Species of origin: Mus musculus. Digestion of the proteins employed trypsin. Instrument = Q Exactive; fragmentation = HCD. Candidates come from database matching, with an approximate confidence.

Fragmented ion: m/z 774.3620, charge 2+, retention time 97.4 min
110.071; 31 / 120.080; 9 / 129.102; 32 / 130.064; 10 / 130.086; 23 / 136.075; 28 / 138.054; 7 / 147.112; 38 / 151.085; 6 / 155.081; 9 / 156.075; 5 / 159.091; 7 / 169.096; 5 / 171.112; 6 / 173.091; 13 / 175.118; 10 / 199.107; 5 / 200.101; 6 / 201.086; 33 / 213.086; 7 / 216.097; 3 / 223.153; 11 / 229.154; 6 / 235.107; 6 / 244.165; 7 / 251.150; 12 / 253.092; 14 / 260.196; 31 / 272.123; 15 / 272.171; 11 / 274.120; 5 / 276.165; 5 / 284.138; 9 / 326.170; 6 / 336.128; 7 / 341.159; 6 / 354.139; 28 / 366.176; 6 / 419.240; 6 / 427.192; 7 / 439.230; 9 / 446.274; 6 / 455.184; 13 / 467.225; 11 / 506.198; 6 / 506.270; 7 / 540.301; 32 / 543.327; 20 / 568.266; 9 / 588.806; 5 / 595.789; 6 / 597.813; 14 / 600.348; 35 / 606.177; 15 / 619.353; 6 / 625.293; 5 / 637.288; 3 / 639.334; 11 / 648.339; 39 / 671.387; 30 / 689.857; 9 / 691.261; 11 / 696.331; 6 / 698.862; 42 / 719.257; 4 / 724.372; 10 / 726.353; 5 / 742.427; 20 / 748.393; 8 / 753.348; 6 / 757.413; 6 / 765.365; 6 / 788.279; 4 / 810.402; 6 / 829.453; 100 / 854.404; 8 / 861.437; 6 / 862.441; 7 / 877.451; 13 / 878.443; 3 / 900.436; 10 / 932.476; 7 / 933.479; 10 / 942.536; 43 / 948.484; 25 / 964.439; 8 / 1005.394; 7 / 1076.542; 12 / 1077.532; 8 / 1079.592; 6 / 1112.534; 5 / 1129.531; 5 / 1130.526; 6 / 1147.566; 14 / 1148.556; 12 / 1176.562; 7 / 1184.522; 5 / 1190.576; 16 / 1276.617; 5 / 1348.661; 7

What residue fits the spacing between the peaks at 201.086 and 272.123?
A residue mass of 71.037, that of alanine (A), matches the observed gap of 71.037.

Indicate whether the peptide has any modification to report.
Affirmative: carbamidomethylation on C12.

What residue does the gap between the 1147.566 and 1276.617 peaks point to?
The spacing comes out at 129.051. That corresponds to glutamate (E), residue mass 129.043.

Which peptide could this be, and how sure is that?
AEAEQSILYAHC(+57.02)R
How sure: highly likely, 85%
Next best: -

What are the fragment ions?
* 110.071 = Imm-H
* 136.075 = Imm-Y
* 173.091 = a2
* 175.118 = y1
* 201.086 = b2
* 272.123 = b3
* 455.184 = y3-NH3
* 765.365 = parent-H2O++
* 932.476 = y7
* 1076.542 = b10
* 1130.526 = y9-NH3
* 1147.566 = y9
* 1276.617 = y10